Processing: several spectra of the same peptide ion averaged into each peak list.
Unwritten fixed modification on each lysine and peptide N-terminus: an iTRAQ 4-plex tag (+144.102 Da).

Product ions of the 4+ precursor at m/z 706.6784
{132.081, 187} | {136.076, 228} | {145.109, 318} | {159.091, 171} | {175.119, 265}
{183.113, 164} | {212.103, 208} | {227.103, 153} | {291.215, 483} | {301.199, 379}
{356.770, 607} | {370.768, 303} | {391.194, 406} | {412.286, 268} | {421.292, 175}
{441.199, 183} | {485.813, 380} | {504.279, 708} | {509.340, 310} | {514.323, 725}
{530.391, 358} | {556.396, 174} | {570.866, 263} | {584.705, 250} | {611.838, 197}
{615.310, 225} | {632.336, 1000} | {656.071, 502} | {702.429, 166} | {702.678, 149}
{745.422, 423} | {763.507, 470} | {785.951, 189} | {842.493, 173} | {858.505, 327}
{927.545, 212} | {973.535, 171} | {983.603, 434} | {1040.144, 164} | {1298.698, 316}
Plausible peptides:
  LKPITEGLLKPEVDLLQISER (prob. 0.99)
Modified residues: only the fixed ones
Molecular formula: C120[13C]9H223N30[15N]3O36
Calculated monoisotopic mass: 2822.6847 Da
Matched peaks:
145.109: tag ion
175.119: y1
227.103: internal PE
370.768: b4++
391.194: y3
412.286: b5-H2O++
421.292: b5++
441.199: internal PEVD
485.813: b6++
504.279: y4
509.340: b10+++
514.323: b7++
530.391: b2
556.396: internal GLLK
570.866: b8++
584.705: b12+++
615.310: y5-NH3
632.336: y5
656.071: b14+++
702.429: precursor-NH3++++
702.678: precursor-NH3++++ iso1
745.422: y6
763.507: b10++
785.951: y12++
842.493: y13++
858.505: y7
927.545: y15++
973.535: y8
983.603: b14++
1040.144: b15++
1298.698: y11

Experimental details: Material from Plasmodium falciparum was analysed. Fragmentation type: HCD.